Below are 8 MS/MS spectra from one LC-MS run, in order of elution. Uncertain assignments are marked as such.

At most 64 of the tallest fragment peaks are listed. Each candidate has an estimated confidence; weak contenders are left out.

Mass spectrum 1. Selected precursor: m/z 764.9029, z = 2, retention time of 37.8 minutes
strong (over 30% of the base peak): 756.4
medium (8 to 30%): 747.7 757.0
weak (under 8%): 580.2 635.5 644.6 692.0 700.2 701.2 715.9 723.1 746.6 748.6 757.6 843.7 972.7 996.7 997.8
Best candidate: QLEE[Carbamidomethyl]EQQALQKK (0.40) / QLE[Carbamidomethyl]EEQQALQKK (0.25) / QLEEE[Carbamidomethyl]QQALQKK (0.10) / another sequence or form (0.25)
The peaks do not settle the modification site.
Matched peaks (best match):
mz,ion
644.6,y10++

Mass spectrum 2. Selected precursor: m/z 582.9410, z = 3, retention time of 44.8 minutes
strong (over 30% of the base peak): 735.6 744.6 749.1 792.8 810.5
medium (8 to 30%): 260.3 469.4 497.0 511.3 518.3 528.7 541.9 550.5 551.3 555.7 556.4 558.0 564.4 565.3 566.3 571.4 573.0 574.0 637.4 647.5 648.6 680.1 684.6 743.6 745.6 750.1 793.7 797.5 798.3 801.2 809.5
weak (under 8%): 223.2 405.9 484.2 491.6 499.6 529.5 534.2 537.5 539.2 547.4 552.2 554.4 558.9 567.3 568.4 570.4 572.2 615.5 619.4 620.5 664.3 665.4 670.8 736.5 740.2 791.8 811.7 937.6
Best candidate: YSEKED[Carbamidomethyl]KYEEEIK (0.75) / YSEKEDK[Carbamidomethyl]YEEEIK (0.05) / another sequence or form (0.20)
The peaks do not settle the modification site.
Matched peaks (best match):
mz,ion
223.2,a2
260.3,y2
405.9,y6++
469.4,b7++
518.3,y4
541.9,b8-H2O++
555.7,y8++
615.5,b9++
619.4,b5-H2O
620.5,y9++
637.4,b5
647.5,y5
670.8,b10-H2O++
680.1,b10++
684.6,y10++
735.6,b11-H2O++
744.6,b11++
749.1,y11++
792.8,y12++
801.2,b12++
809.5,b6
810.5,y6
811.7,y6 13C
937.6,b7

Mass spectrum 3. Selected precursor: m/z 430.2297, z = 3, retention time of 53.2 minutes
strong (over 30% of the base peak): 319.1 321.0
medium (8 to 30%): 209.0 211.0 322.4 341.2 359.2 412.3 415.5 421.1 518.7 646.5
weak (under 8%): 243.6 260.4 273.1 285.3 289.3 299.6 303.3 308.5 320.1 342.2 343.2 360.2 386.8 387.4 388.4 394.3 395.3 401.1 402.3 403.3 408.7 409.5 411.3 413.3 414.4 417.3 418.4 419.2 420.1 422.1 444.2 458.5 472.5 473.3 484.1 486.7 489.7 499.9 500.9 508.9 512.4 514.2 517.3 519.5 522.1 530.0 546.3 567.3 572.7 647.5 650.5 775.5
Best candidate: [Carbamidomethyl]-SKQLEEDIAAK (0.30) / SK[Carbamidomethyl]QLEEDIAAK (0.05) / another sequence or form (0.65)
The peaks do not settle the modification site.
Matched peaks (best match):
mz,ion
289.3,y3
322.4,b5++
402.3,y4
517.3,y5
646.5,y6
647.5,y6 13C
775.5,y7

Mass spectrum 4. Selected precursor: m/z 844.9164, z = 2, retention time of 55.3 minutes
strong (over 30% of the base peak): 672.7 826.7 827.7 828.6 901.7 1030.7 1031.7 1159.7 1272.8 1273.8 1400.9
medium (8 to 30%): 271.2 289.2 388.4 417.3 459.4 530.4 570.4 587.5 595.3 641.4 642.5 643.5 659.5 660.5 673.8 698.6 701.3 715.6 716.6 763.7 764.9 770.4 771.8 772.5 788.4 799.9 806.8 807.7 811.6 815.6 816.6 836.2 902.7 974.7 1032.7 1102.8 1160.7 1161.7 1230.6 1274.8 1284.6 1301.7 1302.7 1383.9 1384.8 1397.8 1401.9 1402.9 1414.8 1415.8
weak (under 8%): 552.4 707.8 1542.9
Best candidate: C[Carbamidomethyl]KQLEEE[Carbamidomethyl]QQALQK (0.90)
Matched peaks:
mz,ion
271.2,b2-H2O
289.2,b2
388.4,y3
417.3,b3
459.4,y4
530.4,b4
587.5,y5
641.4,b5-H2O
642.5,b5-NH3
643.5,b5-NH3 13C
659.5,b5
660.5,b5 13C
698.6,y6-NH3
701.3,y11++
707.8,b11++
715.6,y6
770.4,b6-H2O
788.4,b6
836.2,p-H2O++
901.7,y7
902.7,y7 13C
974.7,b7
1030.7,y8
1031.7,y8 13C
1102.8,b8
1159.7,y9
1160.7,y9 13C
1230.6,b9
1272.8,y10
1273.8,y10 13C
1301.7,b10
1302.7,b10 13C
1397.8,b11-NH3
1400.9,y11
1401.9,y11 13C
1414.8,b11
1415.8,b11 13C
1542.9,b12

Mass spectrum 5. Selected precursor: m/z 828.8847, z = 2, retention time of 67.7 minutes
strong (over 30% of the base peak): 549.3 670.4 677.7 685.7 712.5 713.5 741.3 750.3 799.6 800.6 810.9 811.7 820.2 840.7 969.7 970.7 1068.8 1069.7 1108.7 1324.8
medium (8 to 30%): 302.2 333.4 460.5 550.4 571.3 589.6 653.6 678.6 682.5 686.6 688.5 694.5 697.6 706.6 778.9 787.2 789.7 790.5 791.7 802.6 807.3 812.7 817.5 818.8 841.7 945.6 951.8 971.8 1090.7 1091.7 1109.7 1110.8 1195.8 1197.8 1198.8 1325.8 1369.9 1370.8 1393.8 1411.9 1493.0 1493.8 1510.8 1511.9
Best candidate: GTED[Carbamidomethyl]EVEKYSESVK (0.65) / GTEDE[Carbamidomethyl]VEKYSESVK (0.05) / another sequence or form (0.30)
The peaks do not settle the modification site.
Matched peaks (best match):
mz,ion
333.4,y3
460.5,b4
549.3,y5
550.4,y5 13C
571.3,b5-H2O
670.4,b6-H2O
685.7,y11++
688.5,b6
694.5,y6-H2O
706.6,b12++
712.5,y6
713.5,y6 13C
750.3,y12++
791.7,y13-H2O++
817.5,b7
820.2,p-H2O++
840.7,y7
841.7,y7 13C
945.6,b8
969.7,y8
970.7,y8 13C
1068.8,y9
1069.7,y9 13C
1090.7,b9-H2O
1108.7,b9
1109.7,b9 13C
1195.8,b10
1197.8,y10
1324.8,b11
1325.8,b11 13C
1369.9,y11
1393.8,b12-H2O
1411.9,b12
1510.8,b13
1511.9,b13 13C

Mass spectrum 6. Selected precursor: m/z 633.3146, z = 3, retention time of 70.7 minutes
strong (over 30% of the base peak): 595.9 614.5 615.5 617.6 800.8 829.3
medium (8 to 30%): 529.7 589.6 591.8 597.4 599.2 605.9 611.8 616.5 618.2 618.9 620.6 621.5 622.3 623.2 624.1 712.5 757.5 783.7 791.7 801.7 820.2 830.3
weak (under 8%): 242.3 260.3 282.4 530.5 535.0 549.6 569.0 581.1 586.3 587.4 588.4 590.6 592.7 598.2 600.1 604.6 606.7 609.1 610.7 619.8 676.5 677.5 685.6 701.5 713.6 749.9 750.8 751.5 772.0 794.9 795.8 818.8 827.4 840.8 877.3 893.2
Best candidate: LKGTE[Carbamidomethyl]DEVEKYSESVK (0.25) / LKGTED[Carbamidomethyl]EVEKYSESVK (0.05) / another sequence or form (0.70)
The peaks do not settle the modification site.
Matched peaks (best match):
mz,ion
242.3,b2
529.7,b9++
586.3,b5
595.9,y15+++
599.2,y10++
701.5,b6
712.5,y6
713.6,y6 13C
749.9,y12++
783.7,b13++
800.8,y13++
829.3,y14++

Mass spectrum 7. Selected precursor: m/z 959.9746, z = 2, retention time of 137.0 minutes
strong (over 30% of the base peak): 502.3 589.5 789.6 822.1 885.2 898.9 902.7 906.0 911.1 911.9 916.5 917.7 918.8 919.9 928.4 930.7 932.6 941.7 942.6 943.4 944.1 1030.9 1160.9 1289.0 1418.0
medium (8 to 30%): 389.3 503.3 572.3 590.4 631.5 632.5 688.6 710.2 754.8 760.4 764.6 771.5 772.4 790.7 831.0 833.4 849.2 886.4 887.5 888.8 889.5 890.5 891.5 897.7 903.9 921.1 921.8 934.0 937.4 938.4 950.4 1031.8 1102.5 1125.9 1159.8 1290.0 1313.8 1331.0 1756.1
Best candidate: [Formyl]-C[Carbamidomethyl]AELEEELKTVTNNLK (0.85) / another sequence or form (0.15)
Matched peaks:
mz,ion
389.3,b3
502.3,b4
503.3,b4 13C
589.5,y5
631.5,b5
688.6,y6
760.4,b6
771.5,y7-H2O
789.6,y7
790.7,y7 13C
889.5,b7
890.5,b7 13C
917.7,y8
918.8,y8 13C
1030.9,y9
1031.8,y9 13C
1159.8,y10
1289.0,y11
1290.0,y11 13C
1313.8,b11-NH3
1331.0,b11
1418.0,y12
1756.1,b15-NH3

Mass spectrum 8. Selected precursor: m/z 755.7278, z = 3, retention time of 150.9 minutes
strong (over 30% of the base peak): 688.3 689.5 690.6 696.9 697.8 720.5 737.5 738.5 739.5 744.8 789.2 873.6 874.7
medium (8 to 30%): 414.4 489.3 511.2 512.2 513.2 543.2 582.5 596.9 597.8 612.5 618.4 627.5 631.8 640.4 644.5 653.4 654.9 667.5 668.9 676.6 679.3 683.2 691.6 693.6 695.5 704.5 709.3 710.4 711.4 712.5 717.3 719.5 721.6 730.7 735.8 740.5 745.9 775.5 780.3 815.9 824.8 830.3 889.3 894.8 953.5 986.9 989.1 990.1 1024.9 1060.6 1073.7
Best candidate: [Formyl]-VLEELHKAEDSLLAAEEAAAK (0.55) / VLEELHKAEDS[Formyl]LLAAEEAAAK (0.10) / VLEELHK[Formyl]AEDSLLAAEEAAAK (0.05) / another sequence or form (0.30)
The peaks do not settle the modification site.
Matched peaks (best match):
mz,ion
489.3,y5
596.9,b10++
612.5,b5
618.4,y6
640.4,b11++
689.5,y7
696.9,b12++
789.2,b14++
824.8,b15++
873.6,y9
874.7,y9 13C
889.3,b16++
953.5,b17++
989.1,b18++
1024.9,b19++
1073.7,y11

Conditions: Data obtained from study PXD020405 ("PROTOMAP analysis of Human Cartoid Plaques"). The sample analysed here came from Homo sapiens. Conditions of this sample: material: carotid atherosclerotic plaque tissue; clinical group: carotid atherosclerosis; method: SDS-PAGE in-gel tryptic digest, label-free LC-MS/MS; fraction: gel band 14. The digestion used trypsin. Fragmented by CID. Fragment m/z values are accurate only to about 0.5.